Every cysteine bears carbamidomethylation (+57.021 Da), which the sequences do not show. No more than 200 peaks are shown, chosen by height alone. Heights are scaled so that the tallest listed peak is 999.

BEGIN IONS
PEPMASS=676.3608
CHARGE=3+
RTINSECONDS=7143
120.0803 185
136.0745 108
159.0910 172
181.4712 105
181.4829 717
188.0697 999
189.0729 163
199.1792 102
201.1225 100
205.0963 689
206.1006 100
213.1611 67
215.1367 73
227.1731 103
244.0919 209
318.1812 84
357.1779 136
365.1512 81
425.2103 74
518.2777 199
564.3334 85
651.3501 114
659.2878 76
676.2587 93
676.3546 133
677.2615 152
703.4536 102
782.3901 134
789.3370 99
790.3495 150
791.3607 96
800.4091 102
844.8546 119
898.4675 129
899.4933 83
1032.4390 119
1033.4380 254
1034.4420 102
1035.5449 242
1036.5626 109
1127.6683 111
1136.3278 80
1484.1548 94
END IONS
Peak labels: 1035.5449 (y9), 518.2777 (y9 2+), 201.1225 (b2), 651.3501 (b6), 782.3901 (b7), 676.3546 (parent 3+), 120.0803 (immonium F), 136.0745 (immonium Y)
Candidate: SIHDVVMPLPGFDVIYPK - weak, 60%

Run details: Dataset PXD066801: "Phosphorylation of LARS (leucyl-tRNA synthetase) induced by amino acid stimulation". Origin (species): Homo sapiens. Sample conditions: strain: HEK293T; material: cells; genotype: overexpression of FLAG-tagged LARS; extract: anti-FLAG affinity purification, in-gel digest of LARS band. The enzyme used for digestion was trypsin. Which instrument? Orbitrap Eclipse.